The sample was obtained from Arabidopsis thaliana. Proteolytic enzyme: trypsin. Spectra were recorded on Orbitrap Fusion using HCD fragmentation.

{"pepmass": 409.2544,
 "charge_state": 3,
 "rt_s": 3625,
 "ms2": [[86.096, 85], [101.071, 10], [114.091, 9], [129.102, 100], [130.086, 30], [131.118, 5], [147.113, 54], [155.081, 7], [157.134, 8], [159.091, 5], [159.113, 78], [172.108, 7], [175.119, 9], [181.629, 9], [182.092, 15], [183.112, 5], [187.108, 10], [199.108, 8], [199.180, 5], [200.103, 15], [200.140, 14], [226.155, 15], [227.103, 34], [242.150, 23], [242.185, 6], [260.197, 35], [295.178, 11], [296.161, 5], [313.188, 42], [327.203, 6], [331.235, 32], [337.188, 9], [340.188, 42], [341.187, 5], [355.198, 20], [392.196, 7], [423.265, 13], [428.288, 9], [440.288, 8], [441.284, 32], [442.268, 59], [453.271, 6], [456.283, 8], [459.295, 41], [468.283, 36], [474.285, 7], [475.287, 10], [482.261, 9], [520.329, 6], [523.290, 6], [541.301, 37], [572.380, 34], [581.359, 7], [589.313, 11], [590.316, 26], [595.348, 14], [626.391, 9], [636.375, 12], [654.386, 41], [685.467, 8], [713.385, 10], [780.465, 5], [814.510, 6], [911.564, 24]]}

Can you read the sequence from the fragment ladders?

Precursor: m/z 409.2544; charge: 3+; neutral mass: 1224.741 Da.

Stepping through the y ions from the C-terminus, beginning from water plus a proton (19.018):
y1 147.113: +128.095 = K
y2 260.197: +113.084 = L/I
y3 331.235: +71.038 = A
y4 459.295: +128.060 = Q
y5 572.380: +113.085 = L/I
y6 685.467: +113.087 = L/I
y7 814.510: +129.043 = E
y8 911.564: +97.054 = P
From the final y ion to the full peptide (MH+): 314.18 = tentatively K + W, order unknown

b series, reading in from the N-terminus, initial value a proton (1.007):
b2 187.108: +186.101 = tentatively S + V, order unknown
b? 541.301: +354.193 = a gap of unknown composition
b? 654.386: +113.085 = L/I

The complement of y 911.564 lies 128.08 from b 187.108: K

So far the sequence reads [gap 186.101]KPELLQALK, with masses in place of the unread parts. L stands for leucine or isoleucine, which have the same mass.

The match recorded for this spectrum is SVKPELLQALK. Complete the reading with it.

186.101 Da is SV, whose residues add up to 186.100.
Calculated mass 1224.744 Da; observed 1224.741 Da.

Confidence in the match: very strong, 99%
Ions assigned: 129.102 = y1-H2O, 86.096 = imm. L/I, 159.113 = a2, 442.268 = y4-NH3, 147.113 = y1, 340.188 = int(PEL), 313.188 = int(LQA), 654.386 = b6, 459.295 = y4, 541.301 = b5, 468.283 = int(KPEL), 260.197 = y2, 227.103 = int(PE), 572.380 = y5, 331.235 = y3, 441.284 = y4-H2O, 130.086 = y1-NH3, 911.564 = y8, 242.150 = int(LQ), 355.198 = int(KPE), 226.155 = int(KP), 200.103 = int(QA), 636.375 = b6-H2O, 187.108 = b2, 101.071 = imm. Q, 626.391 = a6, 337.188 = int(KPE-H2O), 685.467 = y6, 199.108 = int(PE-CO), 456.283 = y8^2, 172.108 = int(QA-CO), 520.329 = y9^2, 814.510 = y7, 523.290 = b5-H2O, 453.271 = int(PELL), 242.185 = y2-H2O